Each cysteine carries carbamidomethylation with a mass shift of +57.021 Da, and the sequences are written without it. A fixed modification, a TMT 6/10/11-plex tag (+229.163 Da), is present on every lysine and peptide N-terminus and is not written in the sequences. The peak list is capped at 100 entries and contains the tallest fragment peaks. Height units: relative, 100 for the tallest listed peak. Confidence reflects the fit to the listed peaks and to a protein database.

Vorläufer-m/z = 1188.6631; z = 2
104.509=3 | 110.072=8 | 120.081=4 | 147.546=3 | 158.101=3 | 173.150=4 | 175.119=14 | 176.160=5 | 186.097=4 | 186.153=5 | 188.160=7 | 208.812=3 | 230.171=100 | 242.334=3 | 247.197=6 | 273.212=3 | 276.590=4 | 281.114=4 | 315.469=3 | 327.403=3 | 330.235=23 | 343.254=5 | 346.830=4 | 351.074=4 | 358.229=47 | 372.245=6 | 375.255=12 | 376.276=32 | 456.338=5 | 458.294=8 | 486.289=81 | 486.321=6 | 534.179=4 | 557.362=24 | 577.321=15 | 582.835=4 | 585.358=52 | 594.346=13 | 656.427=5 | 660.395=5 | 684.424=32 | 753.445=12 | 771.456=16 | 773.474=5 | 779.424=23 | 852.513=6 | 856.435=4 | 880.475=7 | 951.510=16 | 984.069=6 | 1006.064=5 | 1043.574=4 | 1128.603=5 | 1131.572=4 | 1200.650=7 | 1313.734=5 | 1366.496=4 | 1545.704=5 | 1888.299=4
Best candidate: QQVVSVEEALLATGQW[Dioxidation]K [very likely, 90%]
Modified residues: dioxidation on W16 | Precursor mass error: +0.6 ppm | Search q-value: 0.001 | Protein match: Thrombospondin-1 (Thbs1, P35441) | Position in protein: 138-154 | Residues whose order the peaks leave open: V6-E8, A9-L11, G14-Q15
Peak annotations: 230.171 is cleaved tag, 330.235 is a1, 358.229 is b1, 376.276 is y1, 458.294 is a2, 486.289 is b2, 557.362 is a3, 577.321 is y2-17, 585.358 is b3, 594.346 is y2, 656.427 is a4, 684.424 is b4, 753.445 is b5-18, 771.456 is b5, 779.424 is y4, 852.513 is b6-18, 880.475 is y5, 951.510 is y6, 1128.603 is b8

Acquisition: Taxon: Mus musculus. Recorded for this sample: strain: C57BL/6 background; material: tibialis anterior muscle; health: mixed: healthy and Duchenne muscular dystrophy models; time: 16 weeks of age; multiplexed genotypes: wild type, mdx, mdx52 (3 mice each); fraction: IEF fraction 55. Protein cleavage by trypsin. Fragmentation: HCD; instrument: Q Exactive.